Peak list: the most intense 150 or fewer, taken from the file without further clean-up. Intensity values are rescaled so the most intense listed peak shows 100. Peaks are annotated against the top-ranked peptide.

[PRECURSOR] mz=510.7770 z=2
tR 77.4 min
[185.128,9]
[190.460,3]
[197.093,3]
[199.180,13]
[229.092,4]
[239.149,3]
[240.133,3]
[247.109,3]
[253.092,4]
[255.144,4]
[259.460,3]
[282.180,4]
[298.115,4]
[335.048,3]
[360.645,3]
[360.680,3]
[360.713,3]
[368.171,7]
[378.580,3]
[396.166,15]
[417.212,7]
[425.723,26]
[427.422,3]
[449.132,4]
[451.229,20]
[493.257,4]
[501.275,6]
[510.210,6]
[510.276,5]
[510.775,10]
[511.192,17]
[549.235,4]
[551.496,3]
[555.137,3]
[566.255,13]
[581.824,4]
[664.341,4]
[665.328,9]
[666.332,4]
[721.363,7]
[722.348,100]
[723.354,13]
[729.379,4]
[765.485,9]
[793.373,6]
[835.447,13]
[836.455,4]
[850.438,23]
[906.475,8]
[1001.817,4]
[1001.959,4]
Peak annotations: 451.229 y(3) +FER; 566.255 y(4) +D; 665.328 y(5) +V; 722.348 y(6) +G; 850.438 y(7) +K; 425.723 y(7)++; 417.212 y(7)-NH3++; 282.180 b(3)-NH3; 510.775 precursor++; 666.332 y(5) isotope; 723.354 y(6) isotope
Candidates, best first:
1) GLKGVDFER 0.99
PTMs: none; Chemical formula: C45H73N13O14; Calculated mass: 1019.5400 Da; Error: -0.5 ppm; Explained intensity: 51%; Bonds covered: 5 of 8; From protein: Cytochrome b6-f complex iron-sulfur subunit (petC, Q9F722); Residues: 37-45; Protein's organism: Chlorobaculum tepidum; Measured neutral mass: 1019.539 Da; Order not fixed by the main ion series: G1-L2, F7-R9

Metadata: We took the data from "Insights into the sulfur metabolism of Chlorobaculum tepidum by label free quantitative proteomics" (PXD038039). Species: Chlorobaculum tepidum TLS. The sample: material: whole cell lysate; time: 20 hours post incubation. Proteolysis: trypsin. Peptides were fragmented with HCD.